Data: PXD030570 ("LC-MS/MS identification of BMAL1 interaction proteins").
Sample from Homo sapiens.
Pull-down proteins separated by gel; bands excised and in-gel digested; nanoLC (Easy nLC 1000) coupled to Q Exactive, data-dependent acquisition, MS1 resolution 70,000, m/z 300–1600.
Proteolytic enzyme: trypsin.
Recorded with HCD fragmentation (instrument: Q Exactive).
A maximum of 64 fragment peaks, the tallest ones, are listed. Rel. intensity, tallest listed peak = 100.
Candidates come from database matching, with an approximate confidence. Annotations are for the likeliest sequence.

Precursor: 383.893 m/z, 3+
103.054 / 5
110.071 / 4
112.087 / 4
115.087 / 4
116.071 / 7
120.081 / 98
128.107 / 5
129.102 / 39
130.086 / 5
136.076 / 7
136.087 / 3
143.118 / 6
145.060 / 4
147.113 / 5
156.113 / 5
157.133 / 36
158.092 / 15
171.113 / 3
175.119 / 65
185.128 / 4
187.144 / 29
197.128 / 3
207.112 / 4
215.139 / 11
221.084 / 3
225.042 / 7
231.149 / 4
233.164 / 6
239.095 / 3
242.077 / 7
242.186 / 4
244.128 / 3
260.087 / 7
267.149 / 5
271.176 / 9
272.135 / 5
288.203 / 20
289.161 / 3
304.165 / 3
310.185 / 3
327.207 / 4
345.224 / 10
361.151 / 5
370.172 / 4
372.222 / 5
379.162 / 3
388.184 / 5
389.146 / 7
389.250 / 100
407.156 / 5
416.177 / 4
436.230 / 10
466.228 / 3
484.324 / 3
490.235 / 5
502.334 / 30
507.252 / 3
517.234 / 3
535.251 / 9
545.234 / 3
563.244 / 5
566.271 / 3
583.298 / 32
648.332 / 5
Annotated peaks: immonium R-NH3 (112.087), immonium F (120.081), GS internal (145.060), y1-NH3 (158.092), y1 (175.119), IT-CO internal (187.144), IT-H2O internal (197.128), IT internal (215.139), DGS-H2O internal (242.077), b2 (242.186), KD internal (244.128), DGS internal (260.087), y2-NH3 (271.176), y2 (288.203), y3-NH3 (372.222), KDGS internal (388.184), y3 (389.250), DGSF internal (407.156), y4-H2O (484.324), y4 (502.334), b6 (648.332)
Ranked matches:
#1 IKDGSFITLR 95%
Modified residues: none | Formula: C52H88N14O15 | Calculated mass: 1148.6554 Da | Intensity explained: 59% | Backbone bonds with an ion: 5 of 9 | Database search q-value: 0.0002 | Organism: Homo sapiens